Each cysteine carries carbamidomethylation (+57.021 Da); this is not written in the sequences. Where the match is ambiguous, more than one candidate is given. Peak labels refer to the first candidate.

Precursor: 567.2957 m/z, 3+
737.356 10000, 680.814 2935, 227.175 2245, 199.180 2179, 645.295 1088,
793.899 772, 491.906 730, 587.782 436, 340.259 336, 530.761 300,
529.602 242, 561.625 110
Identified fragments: y9++ (530.761), y10++ +N (587.782), y11++ +D (645.295), y12++ +A (680.814), y13++ +L (737.356), y13+++ (491.906), y14++ +L (793.899), y14+++ (529.602), b2 +LL (227.175), b3 +L (340.259), a2 (199.180), precursor-NH3+++ (561.625)
Match: LLLADNPLRCGCAAR
Match probability: 90%
Not ruled out: none found
Mods: only the fixed ones
Molecular formula: C70H122N24O21S2
Measured neutral mass: 1698.865 Da
Order not fixed by the main ion series: P7-R15

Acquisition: Conditions of this sample: run type: standard. Fragmentation technique: HCD. Origin: chemical peptide synthesis.